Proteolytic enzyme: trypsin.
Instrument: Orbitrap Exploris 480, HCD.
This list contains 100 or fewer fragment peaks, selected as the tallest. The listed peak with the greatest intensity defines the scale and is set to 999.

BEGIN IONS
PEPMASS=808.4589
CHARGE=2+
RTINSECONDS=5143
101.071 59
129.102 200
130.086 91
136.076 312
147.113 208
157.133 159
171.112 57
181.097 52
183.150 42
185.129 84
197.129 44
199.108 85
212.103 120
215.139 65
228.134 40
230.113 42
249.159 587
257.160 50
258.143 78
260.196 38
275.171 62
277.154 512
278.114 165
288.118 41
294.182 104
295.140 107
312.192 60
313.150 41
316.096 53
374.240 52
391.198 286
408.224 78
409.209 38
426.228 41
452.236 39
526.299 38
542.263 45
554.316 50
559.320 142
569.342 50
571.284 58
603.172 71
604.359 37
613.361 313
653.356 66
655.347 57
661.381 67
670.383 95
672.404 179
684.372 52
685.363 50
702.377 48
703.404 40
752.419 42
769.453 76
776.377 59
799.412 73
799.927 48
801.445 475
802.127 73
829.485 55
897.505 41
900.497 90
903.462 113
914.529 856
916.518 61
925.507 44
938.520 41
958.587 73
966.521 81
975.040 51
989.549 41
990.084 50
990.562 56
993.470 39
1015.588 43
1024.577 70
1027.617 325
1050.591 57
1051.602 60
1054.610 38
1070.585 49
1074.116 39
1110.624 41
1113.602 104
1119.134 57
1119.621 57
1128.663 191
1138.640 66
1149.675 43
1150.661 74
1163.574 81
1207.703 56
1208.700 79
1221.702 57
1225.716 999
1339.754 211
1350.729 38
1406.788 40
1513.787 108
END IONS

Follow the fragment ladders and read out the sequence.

From precursor m/z 808.4589 and charge 2+, the neutral mass comes to 1614.903 Da.

y fragments, read from the C-terminus, starting with one water and one proton (19.018):
y1 147.113: +128.095 = K
y2 260.196: +113.083 = L/I
y(n) 559.320: +299.124 = a stretch that the mass alone does not identify
y(n) 672.404: +113.084 = L/I
y(n) 801.445: +129.041 = E
y(n) 914.529: +113.084 = L/I
y(n) 1027.617: +113.088 = L/I
y(n) 1128.663: +101.046 = T
y(n) 1225.716: +97.053 = P
y(n) 1339.754: +114.038 = N
What is left from the last y ion to MH+: 276.16 = tentatively L/I + Y, order unknown

b series (read from the N-terminus; start 1.007, a proton):
b2 277.154: +276.147 = tentatively L/I + Y, order unknown
b3 391.198: +114.044 = N
b(n) 702.377: +311.179 = a stretch that the mass alone does not identify

Sequence with mass gaps: <276.147>NPTLLEL<299.124>LK. L is written for L/I.

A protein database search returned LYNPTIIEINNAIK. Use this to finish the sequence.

Gap 276.147 -> LY (276.147)
Gap 299.124 -> NNA (299.123)
The peptide's calculated mass is 1614.898 Da.

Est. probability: 0.99
Fragment ions: {"y1-H2O": 129.10, "y1-NH3": 130.09, "immonium Y": 136.08, "y1": 147.11, "internal-AI-CO": 157.13, "internal-PT-CO": 171.11, "internal-PT-H2O": 181.10, "internal-AI": 185.13, "internal-TI-H2O": 197.13, "internal-PT": 199.11, "internal-NP": 212.10, "internal-TI": 215.14, "internal-IN": 228.13, "a2": 249.16, "y2": 260.20, "b2": 277.15, "internal-YN": 278.11, "internal-PTI-H2O": 294.18, "internal-NPT-H2O": 295.14, "internal-PTI": 312.19, "internal-NPT": 313.15, "b3": 391.20, "internal-PTIIE": 554.32, "y5": 559.32, "b5-H2O": 571.28, "y11-H2O++": 604.36, "y11++": 613.36, "y12-H2O++": 661.38, "y12++": 670.38, "y6": 672.40, "b6-H2O": 684.37, "b6": 702.38, "y7": 801.45, "y8-NH3": 897.51, "y8": 914.53, "y9": 1027.62, "y10": 1128.66, "y11-H2O": 1207.70, "y11-H2O iso1": 1208.70, "y11": 1225.72, "y12": 1339.75}